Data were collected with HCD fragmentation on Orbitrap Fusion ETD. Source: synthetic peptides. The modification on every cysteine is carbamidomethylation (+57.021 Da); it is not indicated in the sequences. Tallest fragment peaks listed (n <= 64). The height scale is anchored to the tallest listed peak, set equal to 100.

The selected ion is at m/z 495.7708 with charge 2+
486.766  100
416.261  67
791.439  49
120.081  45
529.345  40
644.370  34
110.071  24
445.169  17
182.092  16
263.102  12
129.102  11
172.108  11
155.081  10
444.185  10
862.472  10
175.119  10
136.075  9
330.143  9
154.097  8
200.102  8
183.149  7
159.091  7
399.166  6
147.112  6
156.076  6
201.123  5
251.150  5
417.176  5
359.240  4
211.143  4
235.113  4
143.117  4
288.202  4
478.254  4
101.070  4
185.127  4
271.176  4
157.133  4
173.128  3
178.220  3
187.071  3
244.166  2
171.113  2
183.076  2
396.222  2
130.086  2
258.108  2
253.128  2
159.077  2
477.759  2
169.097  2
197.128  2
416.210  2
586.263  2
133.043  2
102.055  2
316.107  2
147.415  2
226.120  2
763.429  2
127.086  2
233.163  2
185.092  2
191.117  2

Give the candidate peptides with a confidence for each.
{"QAFDIGALR": 0.99}

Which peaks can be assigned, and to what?
175.12 y1
288.20 y2
359.24 y3
416.26 y4
529.35 y5
644.37 y6
791.44 y7
396.22 y7(2+)
862.47 y8
200.10 b2
271.18 y2-17
182.09 b2-18
183.08 b2-17
330.14 b3-17
444.19 b4-18
445.17 b4-17
101.07 a1
172.11 a2
486.77 parent-18(2+)
143.12 int IG-28
157.13 int AL-28
171.11 int IG
185.13 int AL
263.10 int FD
120.08 immonium F

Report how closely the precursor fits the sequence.
Computed m/z 495.7720, giving -2.4 ppm error.